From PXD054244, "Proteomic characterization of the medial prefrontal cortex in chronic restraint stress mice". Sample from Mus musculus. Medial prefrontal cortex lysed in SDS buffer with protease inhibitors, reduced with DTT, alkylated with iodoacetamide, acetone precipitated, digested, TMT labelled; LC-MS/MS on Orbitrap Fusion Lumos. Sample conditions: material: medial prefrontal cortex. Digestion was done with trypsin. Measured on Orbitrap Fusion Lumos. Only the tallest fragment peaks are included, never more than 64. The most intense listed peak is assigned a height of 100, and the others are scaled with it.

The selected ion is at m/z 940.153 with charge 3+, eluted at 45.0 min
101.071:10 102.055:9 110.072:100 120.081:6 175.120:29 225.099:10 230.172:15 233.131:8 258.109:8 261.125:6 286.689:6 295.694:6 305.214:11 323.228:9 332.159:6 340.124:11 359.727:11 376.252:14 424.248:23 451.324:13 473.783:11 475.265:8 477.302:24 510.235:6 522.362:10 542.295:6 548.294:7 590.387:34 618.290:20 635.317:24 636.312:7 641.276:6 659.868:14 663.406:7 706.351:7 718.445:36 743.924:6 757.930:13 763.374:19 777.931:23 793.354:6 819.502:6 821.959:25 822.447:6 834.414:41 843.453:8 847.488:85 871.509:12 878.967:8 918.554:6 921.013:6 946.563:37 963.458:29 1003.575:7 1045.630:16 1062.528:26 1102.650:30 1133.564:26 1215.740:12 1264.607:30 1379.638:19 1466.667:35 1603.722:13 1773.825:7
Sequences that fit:
- [+304.2071]-ATLQEVVGLHSDMAVEAGAPYAER - high
Mods: a TMTpro tag on the N-terminus
Elemental formula: C116[13C]7H197N31[15N]2O40S
Theoretical neutral mass: 2817.4292 Da
Explained intensity: 76%
Cleavages seen: 20 of 23
Protein match: Immunoglobulin superfamily member 8 (Igsf8, A0A0R4J117)
Organism: Mus musculus
Measured neutral mass: 2817.437 Da
Identified fragments:
mz,ion
175.120,y1 +R
635.317,y5
706.351,y6 +A
763.374,y7 +G
834.414,y8 +A
963.458,y9 +E
1062.528,y10 +V
1133.564,y11 +A
1264.607,y12 +M
1379.638,y13 +D
1466.667,y14 +S
1603.722,y15 +H
1773.825,y17 +GL
376.252,b1 +[+304.2071]-A
477.302,b2 +T
590.387,b3 +L
718.445,b4 +Q
847.488,b5 +E
946.563,b6 +V
1045.630,b7 +V
1102.650,b8 +G
1215.740,b9 +L
777.931,b12^2 +HSD
843.453,b13^2 +M
878.967,b14^2 +A
261.125,y4-NH3^2
618.290,y5-NH3
793.354,y15-H2O^2
225.099,int. HS
258.109,int. QE
332.159,int. APY
340.124,int. HSD
101.071,imm. Q
102.055,imm. E
110.072,imm. H
305.214,whole tag